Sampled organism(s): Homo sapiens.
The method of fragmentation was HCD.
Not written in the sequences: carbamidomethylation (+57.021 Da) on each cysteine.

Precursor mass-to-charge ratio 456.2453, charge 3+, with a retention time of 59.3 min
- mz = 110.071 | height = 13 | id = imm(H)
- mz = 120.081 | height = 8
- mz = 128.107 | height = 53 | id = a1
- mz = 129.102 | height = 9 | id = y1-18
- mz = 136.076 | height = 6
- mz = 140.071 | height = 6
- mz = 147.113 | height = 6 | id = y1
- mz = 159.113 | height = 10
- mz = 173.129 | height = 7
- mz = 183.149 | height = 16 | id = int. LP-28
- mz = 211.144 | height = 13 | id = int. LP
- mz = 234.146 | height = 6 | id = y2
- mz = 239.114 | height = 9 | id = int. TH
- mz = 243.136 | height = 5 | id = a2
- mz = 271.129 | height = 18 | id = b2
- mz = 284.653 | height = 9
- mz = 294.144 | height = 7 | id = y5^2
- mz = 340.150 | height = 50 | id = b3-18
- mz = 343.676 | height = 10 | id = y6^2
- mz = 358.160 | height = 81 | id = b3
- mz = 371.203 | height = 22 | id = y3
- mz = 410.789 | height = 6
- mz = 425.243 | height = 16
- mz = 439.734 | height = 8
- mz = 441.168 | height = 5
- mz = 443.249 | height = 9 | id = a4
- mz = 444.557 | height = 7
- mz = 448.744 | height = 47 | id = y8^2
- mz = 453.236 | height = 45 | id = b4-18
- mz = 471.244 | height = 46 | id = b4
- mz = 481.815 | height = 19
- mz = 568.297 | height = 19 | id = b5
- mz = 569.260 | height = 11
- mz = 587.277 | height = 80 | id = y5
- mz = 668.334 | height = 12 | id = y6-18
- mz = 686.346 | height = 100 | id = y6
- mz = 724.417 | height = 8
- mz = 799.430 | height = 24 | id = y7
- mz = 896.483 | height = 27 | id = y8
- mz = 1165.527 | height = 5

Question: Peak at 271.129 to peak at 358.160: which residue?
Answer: Here the gap is 87.031, a match for serine (S) with its residue mass of 87.032.

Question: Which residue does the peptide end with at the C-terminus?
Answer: Lysine, i.e. K.

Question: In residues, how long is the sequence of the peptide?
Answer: 12 residues in total.

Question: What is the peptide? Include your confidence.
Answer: [+42.0106]-LDSLPLVDTHSK
Confidence: very high, 99%

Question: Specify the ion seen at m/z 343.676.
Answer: m/z 343.676 corresponds to y6^2, i.e. the last 6 residues (VDTHSK), charge 2+.

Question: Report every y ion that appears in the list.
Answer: y1, y2, y3, y5, y6, y7 and y8.

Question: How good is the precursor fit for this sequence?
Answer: From the calculated m/z, 456.2453, an error of +0.1 ppm follows.

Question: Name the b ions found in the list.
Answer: b2, b3, b4 and b5.